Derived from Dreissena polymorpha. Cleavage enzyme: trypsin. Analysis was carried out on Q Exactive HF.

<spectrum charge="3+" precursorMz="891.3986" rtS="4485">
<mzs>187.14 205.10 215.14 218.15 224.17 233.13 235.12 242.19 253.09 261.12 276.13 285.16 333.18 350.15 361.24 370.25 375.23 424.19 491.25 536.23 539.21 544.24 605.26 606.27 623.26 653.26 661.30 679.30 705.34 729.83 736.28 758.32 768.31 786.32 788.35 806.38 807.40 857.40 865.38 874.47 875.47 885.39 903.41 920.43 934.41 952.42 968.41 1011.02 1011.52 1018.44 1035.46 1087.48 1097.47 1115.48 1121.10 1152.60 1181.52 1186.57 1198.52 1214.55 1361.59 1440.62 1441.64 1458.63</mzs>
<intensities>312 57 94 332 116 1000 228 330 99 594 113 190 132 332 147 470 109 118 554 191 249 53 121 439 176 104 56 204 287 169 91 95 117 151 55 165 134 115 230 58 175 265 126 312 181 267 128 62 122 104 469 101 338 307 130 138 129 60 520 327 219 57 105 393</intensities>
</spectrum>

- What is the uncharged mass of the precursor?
  The value is 2671.174 Da, the product of (m/z − 1.00728) and 3.

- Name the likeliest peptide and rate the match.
  TLDPHDWSYVPYYDNTVDGTDAK
Confidence: very strong, 99%

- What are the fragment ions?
  a2 187.14, b2 215.14, y2 218.15, internal PY-CO 233.13, internal PH 235.12, internal HD 253.09, internal PY 261.12, y3 333.18, internal DPH 350.15, b7-H2O^2 424.19, y5 491.25, internal PHDW 536.23, internal PYYD 539.21, y6 606.27, internal PYYDN 653.26, b6-H2O 661.30, b6 679.30, y7 705.34, y13^2 729.83, internal PHDWSY 786.32, y8 806.38, b7 865.38, precursor-H2O^3 885.39, y9-NH3 903.41, y9 920.43, b8-H2O 934.41, b8 952.42, y10-NH3 1018.44, y10 1035.46, a9 1087.48, b9-H2O 1097.47, b9 1115.48, y11 1198.52, b10 1214.55, y12 1361.59, y13-H2O 1440.62, y13 1458.63

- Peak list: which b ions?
  b2, b6, b7, b8, b9 and b10.

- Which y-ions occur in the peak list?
  y2, y3, y5, y6, y7, y8, y9, y10, y11, y12 and y13.

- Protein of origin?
  Glycogen debranching enzyme C-terminal domain-containing protein (DPMN_157317, A0A9D4EF75), residues 249 to 271.